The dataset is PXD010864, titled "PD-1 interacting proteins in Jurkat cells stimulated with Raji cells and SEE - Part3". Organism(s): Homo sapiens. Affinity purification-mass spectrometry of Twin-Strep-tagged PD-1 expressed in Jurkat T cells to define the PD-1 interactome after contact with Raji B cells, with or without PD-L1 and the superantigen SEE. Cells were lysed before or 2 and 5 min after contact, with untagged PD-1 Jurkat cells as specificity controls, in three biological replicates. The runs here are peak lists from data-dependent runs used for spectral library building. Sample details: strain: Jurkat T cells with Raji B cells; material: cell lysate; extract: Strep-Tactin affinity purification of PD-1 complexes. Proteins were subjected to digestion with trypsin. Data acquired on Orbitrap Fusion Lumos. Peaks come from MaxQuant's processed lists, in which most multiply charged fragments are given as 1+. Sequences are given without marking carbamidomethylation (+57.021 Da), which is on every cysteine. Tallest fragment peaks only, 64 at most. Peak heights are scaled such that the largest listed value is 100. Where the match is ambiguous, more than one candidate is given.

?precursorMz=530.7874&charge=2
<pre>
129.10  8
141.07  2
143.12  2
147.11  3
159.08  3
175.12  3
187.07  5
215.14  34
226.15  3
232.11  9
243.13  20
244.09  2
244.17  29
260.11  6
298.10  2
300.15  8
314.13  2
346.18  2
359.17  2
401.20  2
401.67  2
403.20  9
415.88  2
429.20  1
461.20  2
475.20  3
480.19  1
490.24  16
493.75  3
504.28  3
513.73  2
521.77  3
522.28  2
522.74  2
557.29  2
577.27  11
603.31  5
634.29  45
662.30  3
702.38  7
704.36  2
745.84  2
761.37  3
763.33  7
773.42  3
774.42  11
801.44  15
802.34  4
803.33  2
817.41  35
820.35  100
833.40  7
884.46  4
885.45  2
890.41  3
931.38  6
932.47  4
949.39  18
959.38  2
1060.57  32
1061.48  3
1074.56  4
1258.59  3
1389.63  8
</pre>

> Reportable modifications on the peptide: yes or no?
No, none to report.

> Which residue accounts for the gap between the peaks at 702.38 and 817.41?
Measured gap 115.03 versus residue mass 115.03: a match to aspartate (D).

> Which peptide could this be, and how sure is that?
KVEFPTDPK (0.99)

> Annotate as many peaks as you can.
129.10 y1-18, 147.11 y1, 226.15 y2-18, 244.17 y2, 504.28 b4, 522.28 precursor-17^2+, 557.29 y5, 702.38 b6, 704.36 y6, 817.41 b7, 833.40 y7, 932.47 y8, 1060.57 precursor

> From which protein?
Beta/gamma crystallin domain-containing protein 1 (CRYBG1, Q9Y4K1), residues 1619 to 1627.

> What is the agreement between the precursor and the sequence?
Theoretical m/z 530.7873; mass error +0.2 ppm.

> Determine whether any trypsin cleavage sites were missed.
1 in total, after K1.